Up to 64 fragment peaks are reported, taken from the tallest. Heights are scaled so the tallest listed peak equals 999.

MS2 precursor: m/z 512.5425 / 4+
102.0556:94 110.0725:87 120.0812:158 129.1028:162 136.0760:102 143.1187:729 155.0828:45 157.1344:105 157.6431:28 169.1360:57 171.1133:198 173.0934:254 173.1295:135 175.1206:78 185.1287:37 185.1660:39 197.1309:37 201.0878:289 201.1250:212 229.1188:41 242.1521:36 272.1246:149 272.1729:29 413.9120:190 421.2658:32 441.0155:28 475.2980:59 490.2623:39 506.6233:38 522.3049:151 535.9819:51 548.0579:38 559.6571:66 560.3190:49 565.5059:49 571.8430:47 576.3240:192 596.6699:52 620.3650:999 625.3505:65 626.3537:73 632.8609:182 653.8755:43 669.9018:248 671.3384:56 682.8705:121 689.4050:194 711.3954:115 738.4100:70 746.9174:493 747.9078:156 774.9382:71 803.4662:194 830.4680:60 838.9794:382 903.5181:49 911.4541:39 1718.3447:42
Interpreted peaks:
- 475.2980: y4
- 576.3240: y9^2
- 632.8609: y10^2 +L
- 689.4050: y11^2 +L
- 746.9174: y12^2 +D
- 803.4662: y13^2 +I
- 535.9819: y13^3
- 838.9794: y14^2 +A
- 559.6571: y14^3
- 903.5181: y15^2 +E
- 626.3537: y16^3 +A
- 171.1133: b2 +GI
- 242.1521: b3 +A
- 129.1028: y1-18
- 738.4100: y12-17^2
- 830.4680: y14-17^2
- 143.1187: a2
- 272.1246: int(AEA)
- 102.0556: imm E
- 136.0760: imm Y
Possible peptides:
1) GIAEAIDLLYNRKDTARK - confident
Modifications: none | Chemical formula: C89H151N27O28 | Error: +9.1 ppm | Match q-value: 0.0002 | Source protein: Glycosyl transferase, family 1 (DEACI_0195, A0A8S0W677) | Protein's organism: Acididesulfobacillus acetoxydans | Precursor neutral mass: 2046.141 Da | Residues whose order the peaks leave open: G1-I2, Y10-D14, T15-K18

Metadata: Species: Acididesulfobacillus acetoxydans. Sample conditions: strain: DSM 29876; material: cells; medium: anoxic basal medium with glycerol and yeast extract; time: mid-exponential phase; treatment: sulfate as electron acceptor (20 mM sulfate). For digestion, trypsin was used. The peptide ions were fragmented by HCD; the mass spectrometer was Orbitrap Exploris 480.